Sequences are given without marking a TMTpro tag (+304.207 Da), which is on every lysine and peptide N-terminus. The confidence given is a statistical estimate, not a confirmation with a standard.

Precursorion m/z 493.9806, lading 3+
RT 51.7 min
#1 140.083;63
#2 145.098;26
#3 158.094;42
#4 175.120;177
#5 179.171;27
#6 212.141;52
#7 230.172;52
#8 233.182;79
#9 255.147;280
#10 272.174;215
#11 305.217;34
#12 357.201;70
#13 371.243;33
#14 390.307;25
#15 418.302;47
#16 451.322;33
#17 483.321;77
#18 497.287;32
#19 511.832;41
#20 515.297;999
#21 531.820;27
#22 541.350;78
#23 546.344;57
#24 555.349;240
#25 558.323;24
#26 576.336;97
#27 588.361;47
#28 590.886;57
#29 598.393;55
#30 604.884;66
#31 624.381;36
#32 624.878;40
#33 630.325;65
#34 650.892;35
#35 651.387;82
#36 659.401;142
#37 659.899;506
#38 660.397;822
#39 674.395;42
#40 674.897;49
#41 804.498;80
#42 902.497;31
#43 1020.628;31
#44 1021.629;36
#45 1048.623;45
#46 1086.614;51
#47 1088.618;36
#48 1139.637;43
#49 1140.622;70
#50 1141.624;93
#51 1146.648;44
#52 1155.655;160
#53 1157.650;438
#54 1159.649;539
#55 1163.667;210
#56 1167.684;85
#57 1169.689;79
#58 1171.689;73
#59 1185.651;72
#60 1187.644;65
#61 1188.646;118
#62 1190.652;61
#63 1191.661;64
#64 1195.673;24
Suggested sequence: LKDGSVPR
Confidence: 99%
Modifications: only the fixed ones; Error: +9.0 ppm; Explained intensity: 33%; Cleavages seen: 7 of 7; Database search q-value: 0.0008; Source protein: Regulating synaptic membrane exocytosis protein 2 (Rims2, Q9EQZ7); Protein positions: 675-682; Neutral mass: 1478.920 Da
Fragment assignments: 175.120 -> y(1)+ +R | 272.174 -> y(2)+ +P | 371.243 -> y(3)+ +V | 515.297 -> y(5)+ +GS | 630.325 -> y(6)+ +D | 531.820 -> y(7)++ +K | 418.302 -> b(1)+ +L | 483.321 -> b(3)++ +KD | 511.832 -> b(4)++ +G | 555.349 -> b(5)++ +S | 604.884 -> b(6)++ +V | 158.094 -> y(1)-NH3+ | 255.147 -> y(2)-NH3+ | 497.287 -> y(5)-H2O+ | 546.344 -> b(5)-H2O++ | 390.307 -> a(1)+ | 305.217 -> tag ion

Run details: The sample derives from Mus musculus. Conditions of this sample: run type: fraction series; material: hippocampus; fraction: 9. Proteolytic enzyme: trypsin. MS/MS on Orbitrap Exploris 480, fragmentation by HCD.